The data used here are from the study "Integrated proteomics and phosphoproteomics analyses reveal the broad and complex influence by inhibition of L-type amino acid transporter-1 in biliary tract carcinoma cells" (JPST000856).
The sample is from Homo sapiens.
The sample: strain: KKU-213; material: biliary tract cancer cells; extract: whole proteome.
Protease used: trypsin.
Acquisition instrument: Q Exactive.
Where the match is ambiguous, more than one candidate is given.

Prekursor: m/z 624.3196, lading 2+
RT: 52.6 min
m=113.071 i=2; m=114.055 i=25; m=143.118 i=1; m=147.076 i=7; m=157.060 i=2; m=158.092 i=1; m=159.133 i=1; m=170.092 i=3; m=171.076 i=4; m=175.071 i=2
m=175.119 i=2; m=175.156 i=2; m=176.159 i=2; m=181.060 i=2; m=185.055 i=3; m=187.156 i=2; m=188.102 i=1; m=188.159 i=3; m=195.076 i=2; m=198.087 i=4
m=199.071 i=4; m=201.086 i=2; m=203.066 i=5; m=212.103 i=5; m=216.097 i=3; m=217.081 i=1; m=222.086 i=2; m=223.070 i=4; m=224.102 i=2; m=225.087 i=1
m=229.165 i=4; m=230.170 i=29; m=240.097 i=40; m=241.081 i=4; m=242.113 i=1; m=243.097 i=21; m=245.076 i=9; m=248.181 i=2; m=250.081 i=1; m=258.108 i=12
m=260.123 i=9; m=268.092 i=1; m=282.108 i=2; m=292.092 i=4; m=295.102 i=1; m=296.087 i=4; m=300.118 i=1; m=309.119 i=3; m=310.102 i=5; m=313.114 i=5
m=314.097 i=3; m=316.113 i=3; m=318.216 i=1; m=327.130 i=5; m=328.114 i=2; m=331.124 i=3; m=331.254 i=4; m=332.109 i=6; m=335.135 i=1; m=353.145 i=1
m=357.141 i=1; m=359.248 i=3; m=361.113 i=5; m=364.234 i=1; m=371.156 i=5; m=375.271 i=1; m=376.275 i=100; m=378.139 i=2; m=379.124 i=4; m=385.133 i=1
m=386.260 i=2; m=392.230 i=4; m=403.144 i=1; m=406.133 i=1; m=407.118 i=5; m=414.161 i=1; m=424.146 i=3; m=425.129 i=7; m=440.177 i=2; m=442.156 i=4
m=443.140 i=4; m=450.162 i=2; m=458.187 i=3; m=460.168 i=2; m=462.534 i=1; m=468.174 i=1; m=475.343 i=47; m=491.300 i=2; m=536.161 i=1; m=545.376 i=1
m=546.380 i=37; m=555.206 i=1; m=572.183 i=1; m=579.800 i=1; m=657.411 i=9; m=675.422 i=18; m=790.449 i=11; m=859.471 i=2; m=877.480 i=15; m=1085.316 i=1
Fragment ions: {"376.275": "y1", "475.343": "y2", "240.097": "EQ-18 internal", "546.380": "y3", "230.170": "whole tag", "114.055": "b1", "243.097": "b2", "675.422": "y4", "877.480": "y6", "258.108": "EQ internal", "790.449": "y5", "657.411": "y4-18", "245.076": "DE internal", "332.109": "SDE internal", "313.114": "QSD-18 internal", "203.066": "SD internal", "371.156": "b3", "198.087": "QS-18 internal", "314.097": "SDE-18 internal", "216.097": "QS internal", "458.187": "b4", "185.055": "SD-18 internal", "316.113": "DEA internal", "359.248": "y1-17", "331.124": "QSD internal", "440.177": "b4-18", "201.086": "EA internal", "859.471": "y6-18", "175.071": "SD-28 internal", "460.168": "EQSD internal", "555.206": "b5-18", "353.145": "b3-18", "225.087": "b2-18", "217.081": "DE-28 internal", "403.144": "SDEA internal", "188.102": "QS-28 internal"}
Sequence: [+42.0106]-AEQSDEAVK[+229.1629]
Match confidence: very high, 99%
Alternatives: none
Mods: acetylation on the N-terminus and a TMT 6/10/11-plex tag on K9; Molecular formula: C49[13C]4H87N12[15N]O21; Intensity explained: 73%; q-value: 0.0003; Protein match: Cytochrome b5 (CYB5A, P00167); Residues: 2-10; Measured neutral mass: 1246.625 Da; Order taken from the database: none